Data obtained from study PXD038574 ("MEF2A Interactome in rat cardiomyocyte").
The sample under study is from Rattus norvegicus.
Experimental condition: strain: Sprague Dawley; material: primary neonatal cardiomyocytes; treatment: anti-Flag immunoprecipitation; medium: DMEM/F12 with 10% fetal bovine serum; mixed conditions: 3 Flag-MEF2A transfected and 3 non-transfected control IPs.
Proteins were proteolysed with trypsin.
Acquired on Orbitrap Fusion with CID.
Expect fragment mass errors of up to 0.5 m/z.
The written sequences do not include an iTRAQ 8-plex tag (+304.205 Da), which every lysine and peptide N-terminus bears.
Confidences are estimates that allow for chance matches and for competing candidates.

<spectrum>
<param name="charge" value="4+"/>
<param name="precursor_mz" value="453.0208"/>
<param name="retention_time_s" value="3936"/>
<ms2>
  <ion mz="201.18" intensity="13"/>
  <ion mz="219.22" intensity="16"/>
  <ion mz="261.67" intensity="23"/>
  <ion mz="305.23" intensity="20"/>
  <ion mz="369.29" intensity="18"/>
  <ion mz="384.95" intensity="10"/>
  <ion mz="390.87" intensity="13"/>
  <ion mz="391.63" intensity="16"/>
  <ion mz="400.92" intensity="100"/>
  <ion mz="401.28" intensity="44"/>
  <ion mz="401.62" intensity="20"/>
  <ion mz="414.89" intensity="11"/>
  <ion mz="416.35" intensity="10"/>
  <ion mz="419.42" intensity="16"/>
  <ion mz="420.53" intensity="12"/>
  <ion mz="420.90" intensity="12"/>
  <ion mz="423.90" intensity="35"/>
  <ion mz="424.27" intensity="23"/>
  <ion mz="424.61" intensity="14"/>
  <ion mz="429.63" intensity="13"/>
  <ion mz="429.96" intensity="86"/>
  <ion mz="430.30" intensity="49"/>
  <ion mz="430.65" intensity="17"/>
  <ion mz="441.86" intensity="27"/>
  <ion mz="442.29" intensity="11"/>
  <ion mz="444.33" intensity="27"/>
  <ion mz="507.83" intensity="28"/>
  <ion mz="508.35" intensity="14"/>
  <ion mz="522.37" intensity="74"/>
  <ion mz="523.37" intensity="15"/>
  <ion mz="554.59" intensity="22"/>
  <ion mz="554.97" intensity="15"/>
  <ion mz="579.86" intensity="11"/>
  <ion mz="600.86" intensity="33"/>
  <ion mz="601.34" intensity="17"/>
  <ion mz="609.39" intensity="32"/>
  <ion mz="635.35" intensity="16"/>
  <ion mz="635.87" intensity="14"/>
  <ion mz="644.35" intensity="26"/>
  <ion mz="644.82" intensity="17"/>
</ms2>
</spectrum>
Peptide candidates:
  KYNWSAK (90%)
Theoretical neutral mass: 1808.0713 Da
Error: -9.5 ppm
Explained intensity: 23%
Backbone bonds with an ion: 4 of 6
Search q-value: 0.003
Order not fixed by the main ion series: Y2-N3, A6-K7
Interpreted peaks:
* 522.37 = y2
* 609.39 = y3
* 369.29 = b1^2
* 507.83 = b3^2
* 600.86 = b4^2
* 644.35 = b5^2
* 523.37 = y2 isotope